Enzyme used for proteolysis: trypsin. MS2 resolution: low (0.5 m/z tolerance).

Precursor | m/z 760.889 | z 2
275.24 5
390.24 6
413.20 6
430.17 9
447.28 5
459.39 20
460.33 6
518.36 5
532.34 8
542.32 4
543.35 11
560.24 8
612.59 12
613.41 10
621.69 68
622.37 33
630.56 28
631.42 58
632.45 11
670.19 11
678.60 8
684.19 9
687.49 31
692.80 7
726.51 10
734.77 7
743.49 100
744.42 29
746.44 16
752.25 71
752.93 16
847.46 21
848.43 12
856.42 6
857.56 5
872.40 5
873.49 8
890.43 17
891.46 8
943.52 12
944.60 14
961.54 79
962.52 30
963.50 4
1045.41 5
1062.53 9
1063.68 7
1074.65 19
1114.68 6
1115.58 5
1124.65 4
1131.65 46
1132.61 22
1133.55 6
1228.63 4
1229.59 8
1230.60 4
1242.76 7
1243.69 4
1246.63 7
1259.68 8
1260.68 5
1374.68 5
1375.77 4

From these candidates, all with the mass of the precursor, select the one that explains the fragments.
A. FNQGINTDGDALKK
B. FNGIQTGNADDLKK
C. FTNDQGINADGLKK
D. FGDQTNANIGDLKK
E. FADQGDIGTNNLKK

A, i.e. FNQGINTDGDALKK.

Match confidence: 0.99
Fragment matches: [(275.24, "y2"), (390.24, "b3"), (430.17, "b4-NH3"), (447.28, "b4"), (459.39, "y4"), (460.33, "y4 iso1"), (532.34, "a5"), (542.32, "b5-H2O"), (543.35, "b5-NH3"), (560.24, "b5"), (630.56, "y12++"), (631.42, "y6"), (632.45, "y6 iso1"), (687.49, "y13++"), (746.44, "y7"), (752.25, "parent-H2O++"), (847.46, "y8"), (848.43, "y8 iso1"), (872.40, "b8-H2O"), (873.49, "b8-NH3"), (890.43, "b8"), (891.46, "b8 iso1"), (943.52, "y9-H2O"), (944.60, "y9-NH3"), (961.54, "y9"), (962.52, "y9 iso1"), (1045.41, "b10-NH3"), (1062.53, "b10"), (1063.68, "b10 iso1"), (1074.65, "y10"), (1114.68, "y11-NH3"), (1131.65, "y11"), (1132.61, "y11 iso1"), (1133.55, "b11"), (1228.63, "b12-H2O"), (1229.59, "b12-NH3"), (1230.60, "b12-NH3 iso1"), (1242.76, "y12-NH3"), (1243.69, "y12-NH3 iso1"), (1246.63, "b12"), (1259.68, "y12"), (1260.68, "y12 iso1"), (1374.68, "b13"), (1375.77, "b13 iso1")]